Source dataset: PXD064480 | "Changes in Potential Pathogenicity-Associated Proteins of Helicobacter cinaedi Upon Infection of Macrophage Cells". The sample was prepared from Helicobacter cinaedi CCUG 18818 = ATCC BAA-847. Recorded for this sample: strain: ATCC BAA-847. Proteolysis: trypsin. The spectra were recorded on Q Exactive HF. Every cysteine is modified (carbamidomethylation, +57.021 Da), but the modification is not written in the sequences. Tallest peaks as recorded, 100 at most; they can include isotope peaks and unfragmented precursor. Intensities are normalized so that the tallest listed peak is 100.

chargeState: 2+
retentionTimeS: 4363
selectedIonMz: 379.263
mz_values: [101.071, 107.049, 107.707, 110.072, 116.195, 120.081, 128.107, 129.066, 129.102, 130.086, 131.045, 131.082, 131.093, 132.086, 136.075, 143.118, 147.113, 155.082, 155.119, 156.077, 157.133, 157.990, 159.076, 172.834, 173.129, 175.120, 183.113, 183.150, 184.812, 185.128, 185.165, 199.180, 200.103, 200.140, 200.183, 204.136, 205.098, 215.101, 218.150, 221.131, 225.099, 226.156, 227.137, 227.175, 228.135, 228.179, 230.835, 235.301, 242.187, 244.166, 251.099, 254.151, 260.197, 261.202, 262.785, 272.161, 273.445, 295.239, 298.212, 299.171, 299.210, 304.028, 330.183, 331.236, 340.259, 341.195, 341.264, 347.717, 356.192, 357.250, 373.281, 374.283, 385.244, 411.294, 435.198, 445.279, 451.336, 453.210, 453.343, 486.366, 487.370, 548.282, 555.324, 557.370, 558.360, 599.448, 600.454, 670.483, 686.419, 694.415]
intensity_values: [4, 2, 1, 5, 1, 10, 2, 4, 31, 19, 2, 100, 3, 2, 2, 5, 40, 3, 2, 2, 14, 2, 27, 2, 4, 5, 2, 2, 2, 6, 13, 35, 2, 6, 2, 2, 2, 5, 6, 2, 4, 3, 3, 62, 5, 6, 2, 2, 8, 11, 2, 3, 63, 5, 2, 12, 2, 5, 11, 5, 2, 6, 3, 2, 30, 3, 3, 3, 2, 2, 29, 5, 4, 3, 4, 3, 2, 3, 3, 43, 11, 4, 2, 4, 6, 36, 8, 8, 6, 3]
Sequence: SAILILK (confident, 99%)
Formula: C36H68N8O9
Bonds covered: 6 of 6
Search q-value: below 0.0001
Source protein: Lon protease (lon, A0AAI8ML68)
Location: 574-580
Organism: Helicobacter cinaedi
Order not shown by the fragments: none
Ion assignments:
y(1)-H2O: 129.102
y(1)-NH3: 130.086
a(2): 131.082
a(2) iso1: 132.086
y(1): 147.113
AI-CO internal: 157.133
b(2): 159.076
AI internal: 185.128
IL-CO internal: 199.180
IL-CO internal iso1: 200.183
IL internal: 227.175
IL internal iso1: 228.179
y(2)-H2O: 242.187
a(3): 244.166
b(3)-H2O: 254.151
y(2): 260.197
y(2) iso1: 261.202
b(3): 272.161
AIL internal: 298.212
ILI internal: 340.259
ILI internal iso1: 341.264
a(4): 357.250
y(3): 373.281
y(3) iso1: 374.283
b(4): 385.244
AILI internal: 411.294
ILIL internal: 453.343
y(4): 486.366
y(4) iso1: 487.370
y(5): 599.448
y(5) iso1: 600.454
y(6): 670.483